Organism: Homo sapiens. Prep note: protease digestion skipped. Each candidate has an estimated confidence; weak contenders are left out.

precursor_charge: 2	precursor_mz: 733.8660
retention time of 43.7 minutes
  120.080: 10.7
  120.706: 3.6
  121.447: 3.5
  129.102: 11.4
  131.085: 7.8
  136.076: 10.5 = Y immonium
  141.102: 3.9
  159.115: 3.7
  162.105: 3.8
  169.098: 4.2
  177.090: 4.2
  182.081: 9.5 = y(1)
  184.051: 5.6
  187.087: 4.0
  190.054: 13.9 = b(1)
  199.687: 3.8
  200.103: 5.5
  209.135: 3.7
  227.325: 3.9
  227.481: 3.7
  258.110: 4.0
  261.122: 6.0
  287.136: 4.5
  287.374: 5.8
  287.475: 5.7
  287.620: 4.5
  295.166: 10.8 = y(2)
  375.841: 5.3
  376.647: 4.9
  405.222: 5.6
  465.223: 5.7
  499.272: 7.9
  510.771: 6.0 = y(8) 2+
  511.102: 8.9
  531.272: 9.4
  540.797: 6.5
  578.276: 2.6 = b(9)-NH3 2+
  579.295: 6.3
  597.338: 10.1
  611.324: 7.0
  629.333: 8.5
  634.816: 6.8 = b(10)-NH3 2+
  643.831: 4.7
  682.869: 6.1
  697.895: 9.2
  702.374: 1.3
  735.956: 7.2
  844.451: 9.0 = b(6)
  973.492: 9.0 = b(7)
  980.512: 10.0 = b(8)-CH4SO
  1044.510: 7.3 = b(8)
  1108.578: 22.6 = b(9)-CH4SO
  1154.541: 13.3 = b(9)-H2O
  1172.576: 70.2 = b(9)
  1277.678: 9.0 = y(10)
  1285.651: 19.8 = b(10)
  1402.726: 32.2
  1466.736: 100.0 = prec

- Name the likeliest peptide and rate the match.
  {"[Acetyl]-M[Oxidation]EKRLQEAQLY": 0.99}

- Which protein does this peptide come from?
  Tetratricopeptide repeat protein 9C (TTC9C, Q8N5M4), residues 1 to 11.

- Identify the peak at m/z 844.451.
  m/z 844.451 = b(6); the first 6 residues (MEKRLQ), charge 1+.

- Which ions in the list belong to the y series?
  y1, y2, y8 and y10.

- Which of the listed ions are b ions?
  b1, b6, b7, b8, b9 and b10.